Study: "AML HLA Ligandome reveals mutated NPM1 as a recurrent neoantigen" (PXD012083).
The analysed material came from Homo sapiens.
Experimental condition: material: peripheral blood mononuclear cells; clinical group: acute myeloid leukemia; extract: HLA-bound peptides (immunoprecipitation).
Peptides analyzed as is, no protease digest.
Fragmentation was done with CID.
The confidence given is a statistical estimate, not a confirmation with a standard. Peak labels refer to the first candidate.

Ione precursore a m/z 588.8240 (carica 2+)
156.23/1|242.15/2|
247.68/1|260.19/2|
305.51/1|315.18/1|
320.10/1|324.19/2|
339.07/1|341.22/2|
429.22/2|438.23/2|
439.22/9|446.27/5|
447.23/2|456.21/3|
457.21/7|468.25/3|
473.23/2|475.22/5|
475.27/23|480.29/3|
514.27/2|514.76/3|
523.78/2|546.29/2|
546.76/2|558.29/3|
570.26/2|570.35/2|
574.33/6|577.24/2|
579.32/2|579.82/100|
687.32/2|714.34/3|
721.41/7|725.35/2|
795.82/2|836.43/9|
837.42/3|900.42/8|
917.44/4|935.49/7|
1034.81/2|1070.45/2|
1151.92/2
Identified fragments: y2 = 260.19, y3 = 446.27, y4 = 574.33, y5 = 721.41, y6 = 836.43, y7 = 935.49, y7 2+ = 468.25, b2 = 242.15, b3 = 341.22, b7 = 917.44, b3-NH3 = 324.19, b4-H2O = 438.23, b4-NH3 = 439.22, b6-NH3 = 714.34, b7-NH3 = 900.42, b8-H2O 2+ = 514.27, b8-NH3 2+ = 514.76, parent-H2O 2+ = 579.82, int(WK) = 315.18, int(DFQW) = 577.24
Peptide call: QLVDFQWKL
Est. probability: 0.99
Molecular formula: C57H85N13O14
Calculated mass: 1175.6339 Da
Precursor error: -0.4 ppm
Explained intensity: 69%
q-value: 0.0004
Observed mass: 1175.633 Da
Order not fixed by the main ion series: Q1-L2, K8-L9